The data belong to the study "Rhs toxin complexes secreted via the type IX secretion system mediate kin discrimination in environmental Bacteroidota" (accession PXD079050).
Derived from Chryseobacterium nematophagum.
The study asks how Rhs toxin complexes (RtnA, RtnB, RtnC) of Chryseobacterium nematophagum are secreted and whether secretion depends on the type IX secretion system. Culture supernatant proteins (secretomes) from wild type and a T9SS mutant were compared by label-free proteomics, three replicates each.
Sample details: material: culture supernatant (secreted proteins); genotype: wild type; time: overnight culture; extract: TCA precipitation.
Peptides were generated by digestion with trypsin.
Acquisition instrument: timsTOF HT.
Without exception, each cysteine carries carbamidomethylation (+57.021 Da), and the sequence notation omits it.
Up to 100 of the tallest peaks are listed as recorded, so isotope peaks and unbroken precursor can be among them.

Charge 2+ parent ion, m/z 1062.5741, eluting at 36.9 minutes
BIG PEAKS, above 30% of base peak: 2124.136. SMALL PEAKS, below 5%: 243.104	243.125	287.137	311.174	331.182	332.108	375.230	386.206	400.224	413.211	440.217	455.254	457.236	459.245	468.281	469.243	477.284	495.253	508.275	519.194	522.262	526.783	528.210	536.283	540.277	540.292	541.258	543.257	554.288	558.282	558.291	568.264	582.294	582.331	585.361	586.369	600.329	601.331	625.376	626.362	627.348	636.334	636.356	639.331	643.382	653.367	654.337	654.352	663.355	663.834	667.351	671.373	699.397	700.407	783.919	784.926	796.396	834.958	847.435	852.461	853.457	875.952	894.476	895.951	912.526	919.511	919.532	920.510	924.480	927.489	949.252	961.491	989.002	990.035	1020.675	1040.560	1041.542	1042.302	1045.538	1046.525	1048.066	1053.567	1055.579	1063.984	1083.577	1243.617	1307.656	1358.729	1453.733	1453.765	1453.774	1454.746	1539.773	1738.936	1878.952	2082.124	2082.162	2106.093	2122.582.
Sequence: TGQVATIPISDQ[Deamidated]GRNPIEVK [30%]; TGQVATIPISDQGRN[Deamidated]PIEVK [20%]; another sequence or form [50%]
The fragments leave the site open.
Precursor neutral mass: 2123.134 Da
Fragment ions (best match): 585.36 (y_5), 699.40 (y_6), 912.53 (y_8), 1453.77 (y_13), 1738.94 (y_16), 919.51 (y_17(2+)), 287.14 (b_3), 386.21 (b_4), 558.29 (b_6), 671.37 (b_7), 1083.58 (b_11), 1539.77 (b_15), 1878.95 (b_18), 440.22 (b_5-NH3), 540.28 (b_6-H2O), 541.26 (b_6-NH3), 653.37 (b_7-H2O), 654.35 (b_7-NH3), 643.38 (a_7), 1055.58 (a_11), 1053.57 (parent-H2O(2+)), 2124.14 (parent), 700.41 (y_6+i)